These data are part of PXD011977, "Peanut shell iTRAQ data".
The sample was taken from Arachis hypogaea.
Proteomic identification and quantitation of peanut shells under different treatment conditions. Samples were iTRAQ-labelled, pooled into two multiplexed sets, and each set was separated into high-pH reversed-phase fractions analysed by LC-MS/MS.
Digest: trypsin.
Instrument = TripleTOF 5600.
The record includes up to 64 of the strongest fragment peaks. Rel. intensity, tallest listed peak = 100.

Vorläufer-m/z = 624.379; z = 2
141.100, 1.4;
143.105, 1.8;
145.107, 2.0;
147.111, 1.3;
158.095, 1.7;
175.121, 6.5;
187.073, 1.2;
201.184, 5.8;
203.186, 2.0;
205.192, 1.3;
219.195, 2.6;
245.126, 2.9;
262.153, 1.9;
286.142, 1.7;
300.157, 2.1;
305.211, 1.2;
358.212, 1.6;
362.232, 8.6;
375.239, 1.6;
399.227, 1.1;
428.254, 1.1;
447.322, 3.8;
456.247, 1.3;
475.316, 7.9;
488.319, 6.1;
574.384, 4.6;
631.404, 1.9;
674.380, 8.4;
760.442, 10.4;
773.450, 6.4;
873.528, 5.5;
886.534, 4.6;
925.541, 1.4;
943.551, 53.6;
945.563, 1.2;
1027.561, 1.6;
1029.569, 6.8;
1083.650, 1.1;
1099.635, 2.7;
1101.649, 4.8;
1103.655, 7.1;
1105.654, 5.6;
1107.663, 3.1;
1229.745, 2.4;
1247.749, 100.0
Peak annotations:
158.095 y1-NH3+
175.121 y1+
245.126 y2-NH3+
262.153 y2+
305.211 tag ion
358.212 y3-NH3+
362.232 b1+
375.239 y3+
447.322 a2+
475.316 b2+
488.319 y4+
574.384 b3+
631.404 b4+
674.380 y6+
760.442 b5+
773.450 y7+
873.528 b6+
886.534 y8+
Proposed peptides:
1. [iTRAQ8plex]-GLVGEIISR (very strong)
PTMs: an iTRAQ 8-plex tag on the N-terminus | Backbone bonds with an ion: 8 of 8 | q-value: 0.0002 | Observed mass: 1246.743 Da